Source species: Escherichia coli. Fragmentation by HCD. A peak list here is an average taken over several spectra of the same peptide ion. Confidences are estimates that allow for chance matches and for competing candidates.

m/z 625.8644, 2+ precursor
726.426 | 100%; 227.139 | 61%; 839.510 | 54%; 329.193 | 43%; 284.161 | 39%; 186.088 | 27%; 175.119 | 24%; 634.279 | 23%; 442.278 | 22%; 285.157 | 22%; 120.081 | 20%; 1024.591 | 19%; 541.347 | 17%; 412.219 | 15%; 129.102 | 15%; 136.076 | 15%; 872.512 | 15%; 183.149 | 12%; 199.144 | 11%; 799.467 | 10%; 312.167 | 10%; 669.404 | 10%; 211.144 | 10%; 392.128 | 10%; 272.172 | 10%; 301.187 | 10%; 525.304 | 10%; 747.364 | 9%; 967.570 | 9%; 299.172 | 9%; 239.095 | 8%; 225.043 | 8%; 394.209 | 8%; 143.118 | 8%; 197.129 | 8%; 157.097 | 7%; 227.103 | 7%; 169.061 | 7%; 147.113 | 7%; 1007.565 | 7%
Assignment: (fo)-VVGQLGQVLGPR (very high, 99%)
PTMs: formylation on the N-terminus
Calculated mass: 1249.7143 Da
From protein: Large ribosomal subunit protein uL1 (rplA, P0A7L0)
Position in protein: 123-134
Residues the ladder does not order: V1-V2
Peak annotations: 175.119 is y1; 272.172 is y2; 329.193 is y3; 442.278 is y4; 541.347 is y5; 669.404 is y6; 726.426 is y7; 839.510 is y8; 967.570 is y9; 1024.591 is y10; 227.139 is b2; 284.161 is b3; 412.219 is b4; 525.304 is b5; 312.167 is y3-NH3; 1007.565 is y10-NH3; 394.209 is b4-H2O; 199.144 is a2; 129.102 is internal VG-CO; 157.097 is internal VG; 186.088 is internal GQ; 285.157 is internal VGQ; 299.172 is internal GQL